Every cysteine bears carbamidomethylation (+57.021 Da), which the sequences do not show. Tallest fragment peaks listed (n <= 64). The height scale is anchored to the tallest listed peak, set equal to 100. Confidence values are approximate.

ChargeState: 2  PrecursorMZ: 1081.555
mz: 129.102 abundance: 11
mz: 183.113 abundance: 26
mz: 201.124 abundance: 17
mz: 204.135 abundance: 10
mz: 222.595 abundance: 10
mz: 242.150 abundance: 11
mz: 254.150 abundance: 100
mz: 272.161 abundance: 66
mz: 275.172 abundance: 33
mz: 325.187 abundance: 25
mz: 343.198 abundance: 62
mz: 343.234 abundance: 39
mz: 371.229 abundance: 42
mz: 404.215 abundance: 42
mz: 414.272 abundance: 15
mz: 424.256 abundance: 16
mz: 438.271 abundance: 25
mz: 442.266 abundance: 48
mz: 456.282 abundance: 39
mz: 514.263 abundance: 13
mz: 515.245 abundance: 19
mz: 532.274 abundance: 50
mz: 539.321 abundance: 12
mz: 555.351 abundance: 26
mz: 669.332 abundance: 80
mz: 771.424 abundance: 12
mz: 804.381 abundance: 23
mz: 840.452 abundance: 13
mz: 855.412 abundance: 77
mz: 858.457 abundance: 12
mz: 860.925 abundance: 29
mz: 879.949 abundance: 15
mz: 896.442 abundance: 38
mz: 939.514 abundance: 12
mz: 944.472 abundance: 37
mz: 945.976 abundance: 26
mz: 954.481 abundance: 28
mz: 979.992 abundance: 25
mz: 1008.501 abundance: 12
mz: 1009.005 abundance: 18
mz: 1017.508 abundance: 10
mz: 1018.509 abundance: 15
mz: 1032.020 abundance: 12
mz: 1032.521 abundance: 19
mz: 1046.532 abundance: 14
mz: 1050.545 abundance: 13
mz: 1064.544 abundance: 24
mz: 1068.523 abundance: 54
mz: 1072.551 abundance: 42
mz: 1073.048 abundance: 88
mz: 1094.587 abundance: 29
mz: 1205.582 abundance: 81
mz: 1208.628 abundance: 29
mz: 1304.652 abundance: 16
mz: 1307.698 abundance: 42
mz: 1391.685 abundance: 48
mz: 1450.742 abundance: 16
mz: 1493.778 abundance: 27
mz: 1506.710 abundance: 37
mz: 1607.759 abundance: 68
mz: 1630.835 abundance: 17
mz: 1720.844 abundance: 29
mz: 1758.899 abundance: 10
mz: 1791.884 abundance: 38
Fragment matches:
204.135 y2 +GK
275.172 y3 +A
404.215 y4 +E
532.274 y5 +Q
669.332 y6 +H
855.412 y7 +W
954.481 y8 +V
1068.523 y9 +N
1205.582 y10 +H
1304.652 y11 +V
1391.685 y12 +S
1506.710 y13 +D
1607.759 y14 +T
804.381 y14^2
1720.844 y15 +L
860.925 y15^2
1791.884 y16 +A
896.442 y16^2
945.976 y17^2 +V
1032.020 y19^2 +TA
201.124 b2 +VT
272.161 b3 +A
371.229 b4 +V
442.266 b5 +A
555.351 b6 +L
771.424 b8 +TD
858.457 b9 +S
1094.587 b11 +VH
1208.628 b12 +N
1307.698 b13 +V
1493.778 b14 +W
1630.835 b15 +H
1758.899 b16 +Q
879.949 b16^2
944.472 b17^2 +E
979.992 b18^2 +A
1008.501 b19^2 +G
129.102 y1-H2O
514.263 y5-H2O
515.245 y5-NH3
183.113 b2-H2O
254.150 b3-H2O
424.256 b5-H2O
840.452 b9-H2O
939.514 b10-H2O
343.234 a4
414.272 a5
1072.551 parent-H2O^2
1073.048 parent-NH3^2
242.150 internal AVA
343.198 internal TAVA
1009.005 b19^2 iso1
1032.521 y19^2 iso1
Possible sequences: {"VTAVALTDSVHNVWHQEAGK": 0.99}
PTMs: none | Calculated mass: 2161.0916 Da | Explained intensity: 90% | Bond coverage: 19 of 19 | Order not fixed by the main ion series: none

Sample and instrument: The sample comes from Homo sapiens. The sample: material: bladder tissue; method: LC-MS/MS, Q Exactive HF. For digestion, trypsin was used. Method used for fragmentation: HCD.